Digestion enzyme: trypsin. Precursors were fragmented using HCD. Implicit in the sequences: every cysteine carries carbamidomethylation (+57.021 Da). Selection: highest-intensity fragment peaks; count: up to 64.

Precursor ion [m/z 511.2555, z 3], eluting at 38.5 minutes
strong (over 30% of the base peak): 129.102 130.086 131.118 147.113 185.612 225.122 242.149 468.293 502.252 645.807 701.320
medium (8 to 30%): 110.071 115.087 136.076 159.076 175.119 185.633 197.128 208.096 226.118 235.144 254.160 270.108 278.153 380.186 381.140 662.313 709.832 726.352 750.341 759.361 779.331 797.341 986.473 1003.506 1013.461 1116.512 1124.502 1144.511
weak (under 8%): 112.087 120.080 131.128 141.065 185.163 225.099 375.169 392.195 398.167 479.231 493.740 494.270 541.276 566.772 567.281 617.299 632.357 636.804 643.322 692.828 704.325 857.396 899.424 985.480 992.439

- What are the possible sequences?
  LQGTEPRPSSSNMK, firm

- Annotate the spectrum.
  112.087 immonium R-NH3, 129.102 y1-H2O, 130.086 y1-NH3, 141.065 int GT-H2O, 147.113 y1, 159.076 int GT, 225.122 b2-NH3, 242.149 b2, 254.160 int PR, 278.153 y2, 375.169 y3-NH3, 392.195 y3, 479.231 y4, 493.740 y9-NH3++, 502.252 y9++, 566.772 y10++, 617.299 y11++, 636.804 y12-H2O++, 645.807 y12++, 701.320 y13-NH3++, 709.832 y13++, 750.341 y7, 985.480 y9-H2O, 986.473 y9-NH3, 1003.506 y9

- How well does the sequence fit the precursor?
  The calculated value is m/z 511.2560, and the resulting error is -0.9 ppm.